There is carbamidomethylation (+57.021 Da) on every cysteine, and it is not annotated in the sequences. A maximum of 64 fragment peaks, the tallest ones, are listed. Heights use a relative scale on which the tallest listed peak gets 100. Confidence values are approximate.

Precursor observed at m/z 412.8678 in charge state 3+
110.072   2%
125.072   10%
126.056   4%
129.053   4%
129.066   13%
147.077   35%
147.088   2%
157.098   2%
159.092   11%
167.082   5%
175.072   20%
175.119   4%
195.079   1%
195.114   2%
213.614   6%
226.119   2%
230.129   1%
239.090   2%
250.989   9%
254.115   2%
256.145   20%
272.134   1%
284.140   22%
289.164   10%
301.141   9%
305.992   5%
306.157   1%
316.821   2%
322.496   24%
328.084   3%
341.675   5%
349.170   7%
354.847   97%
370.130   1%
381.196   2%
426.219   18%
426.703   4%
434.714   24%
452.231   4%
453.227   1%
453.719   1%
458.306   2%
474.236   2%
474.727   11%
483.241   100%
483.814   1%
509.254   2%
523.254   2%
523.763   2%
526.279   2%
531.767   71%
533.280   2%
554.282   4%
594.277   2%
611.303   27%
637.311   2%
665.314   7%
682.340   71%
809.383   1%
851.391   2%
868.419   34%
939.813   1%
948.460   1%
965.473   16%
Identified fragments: 483.241 [y8(2+)], 354.847 [y9(3+)], 531.767 [y9(2+)], 682.340 [y6], 147.077 [a2], 868.419 [y7], 611.303 [y5], 322.496 [y8(3+)], 434.714 [y7(2+)], 284.140 [int. PW], 175.072 [b2], 256.145 [int. PW-CO], 426.219 [y3], 965.473 [y8], 129.066 [int. AG], 159.092 [imm. W], 289.164 [y2], 213.614 [y3(2+)], 341.675 [y6(2+)], 175.119 [y1], 452.231 [int. PPWA], 554.282 [y4], 110.072 [imm. H], 509.254 [int. PPWAG], 594.277 [y5-NH3], 523.254 [y9-NH3(2+)], 851.391 [y7-NH3], 381.196 [int. PPW], 637.311 [int. PPWAGQ], 254.115 [b3-H2O], 195.114 [int. PP], 272.134 [y2-NH3], 306.157 [y5(2+)]
Likeliest peptide: SSPPWAGQHNR
Certainty: 99%
Modifications: none | Theoretical neutral mass: 1235.5796 Da | Intensity explained: 86% | Bonds covered: 9 of 10 | Precursor neutral mass: 1235.582 Da

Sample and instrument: The origin of the sample is Homo sapiens. Ions fragmented via HCD.